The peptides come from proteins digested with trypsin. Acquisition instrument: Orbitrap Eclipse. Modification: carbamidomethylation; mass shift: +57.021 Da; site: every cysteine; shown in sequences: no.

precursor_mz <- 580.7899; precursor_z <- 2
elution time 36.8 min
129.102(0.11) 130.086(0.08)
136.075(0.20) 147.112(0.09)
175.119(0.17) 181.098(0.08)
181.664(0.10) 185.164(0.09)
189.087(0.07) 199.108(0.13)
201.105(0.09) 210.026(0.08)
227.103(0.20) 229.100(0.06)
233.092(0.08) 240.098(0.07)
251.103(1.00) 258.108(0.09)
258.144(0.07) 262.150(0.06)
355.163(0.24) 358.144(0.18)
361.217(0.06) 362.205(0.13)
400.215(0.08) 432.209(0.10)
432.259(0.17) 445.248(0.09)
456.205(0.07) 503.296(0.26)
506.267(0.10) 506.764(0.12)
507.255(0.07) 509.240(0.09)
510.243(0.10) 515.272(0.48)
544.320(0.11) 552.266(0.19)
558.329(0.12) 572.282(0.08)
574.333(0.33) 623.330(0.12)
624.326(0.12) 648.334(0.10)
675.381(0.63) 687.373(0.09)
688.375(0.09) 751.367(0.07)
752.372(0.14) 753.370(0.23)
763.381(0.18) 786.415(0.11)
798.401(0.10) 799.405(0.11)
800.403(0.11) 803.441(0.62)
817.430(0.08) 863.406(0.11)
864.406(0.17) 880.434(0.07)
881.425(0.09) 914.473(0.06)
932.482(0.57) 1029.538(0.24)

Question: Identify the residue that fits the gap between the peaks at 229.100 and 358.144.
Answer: The residue matching the gap of 129.044 is glutamate (E), residue mass 129.043.

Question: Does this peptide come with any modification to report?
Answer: No modifications to list.

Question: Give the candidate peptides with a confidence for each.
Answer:
#1 MPEQTAAAVSR	99%

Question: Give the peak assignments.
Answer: 175.119 = y1; 199.108 = int. PE-CO; 201.105 = a2; 227.103 = int. PE; 229.100 = b2; 240.098 = int. EQ-H2O; 258.108 = int. EQ; 258.144 = int. AVS; 262.150 = y2; 355.163 = int. PEQ; 358.144 = b3; 361.217 = y3; 432.259 = y4; 503.296 = y5; 506.267 = y10-H2O^2+; 506.764 = y10-NH3^2+; 515.272 = y10^2+; 572.282 = parent-NH3^2+; 574.333 = y6; 675.381 = y7; 786.415 = y8-NH3; 803.441 = y8; 881.425 = b9-H2O; 914.473 = y9-H2O; 932.482 = y9; 1029.538 = y10